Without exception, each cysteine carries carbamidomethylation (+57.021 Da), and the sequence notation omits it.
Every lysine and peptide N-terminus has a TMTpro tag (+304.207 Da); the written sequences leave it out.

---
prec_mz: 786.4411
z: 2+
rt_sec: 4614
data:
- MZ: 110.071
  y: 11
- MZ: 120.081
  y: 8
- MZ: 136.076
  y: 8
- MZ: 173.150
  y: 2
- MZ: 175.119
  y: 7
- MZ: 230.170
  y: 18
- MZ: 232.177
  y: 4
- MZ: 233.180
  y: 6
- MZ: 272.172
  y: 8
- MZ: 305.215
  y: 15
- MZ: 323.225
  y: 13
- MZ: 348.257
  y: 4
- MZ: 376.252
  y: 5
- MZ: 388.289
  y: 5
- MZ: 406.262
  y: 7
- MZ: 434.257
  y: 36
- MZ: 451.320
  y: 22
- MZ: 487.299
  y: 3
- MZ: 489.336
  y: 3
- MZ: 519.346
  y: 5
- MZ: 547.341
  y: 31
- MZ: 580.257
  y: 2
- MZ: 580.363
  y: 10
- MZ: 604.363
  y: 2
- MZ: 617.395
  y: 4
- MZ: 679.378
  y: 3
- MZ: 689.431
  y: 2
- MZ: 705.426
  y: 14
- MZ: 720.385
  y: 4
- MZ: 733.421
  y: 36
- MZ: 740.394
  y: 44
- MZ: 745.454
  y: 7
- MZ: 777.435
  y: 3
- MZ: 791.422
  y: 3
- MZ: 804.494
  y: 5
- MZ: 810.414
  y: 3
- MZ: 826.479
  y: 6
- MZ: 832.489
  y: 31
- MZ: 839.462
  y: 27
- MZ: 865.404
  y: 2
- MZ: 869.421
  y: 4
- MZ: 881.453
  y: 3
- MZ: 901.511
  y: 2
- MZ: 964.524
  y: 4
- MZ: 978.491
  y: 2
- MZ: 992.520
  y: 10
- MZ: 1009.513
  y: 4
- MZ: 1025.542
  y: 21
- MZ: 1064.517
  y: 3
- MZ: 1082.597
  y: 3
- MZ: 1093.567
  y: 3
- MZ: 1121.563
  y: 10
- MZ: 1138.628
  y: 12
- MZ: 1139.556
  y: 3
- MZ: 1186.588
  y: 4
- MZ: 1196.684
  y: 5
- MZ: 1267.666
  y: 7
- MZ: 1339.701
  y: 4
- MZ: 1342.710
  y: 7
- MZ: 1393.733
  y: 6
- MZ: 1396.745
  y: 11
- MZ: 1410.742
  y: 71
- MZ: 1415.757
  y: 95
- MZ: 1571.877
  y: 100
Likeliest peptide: ELWVCEK
P(correct): 0.70
Next best: EIWVCEK (0.25)
These differ only by I and L, which have the same mass.
Observed mass: 1570.868 Da
Annotation for the first candidate: {"1571.877": "p", "740.394": "y3", "434.257": "b1", "733.421": "b3", "832.489": "b4", "547.341": "b2", "839.462": "y4", "451.320": "y1", "1025.542": "y5", "305.215": "cleaved tag", "705.426": "a3", "1138.628": "y6", "1121.563": "b6", "992.520": "b5", "580.363": "y2", "406.262": "a1", "804.494": "a4", "519.346": "a2", "964.524": "a5", "1093.567": "a6", "777.435": "p-18(2+)"}

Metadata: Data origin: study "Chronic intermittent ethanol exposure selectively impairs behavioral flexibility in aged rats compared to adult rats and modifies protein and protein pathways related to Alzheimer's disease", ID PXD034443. Taxonomy: Rattus norvegicus. Sample details: material: hippocampus; time: young adult (8 weeks old at start); tmt mix: ethanol gavage and water gavage rats; fraction: 4. Proteins were cut into peptides with trypsin. The instrument used was Q Exactive HF.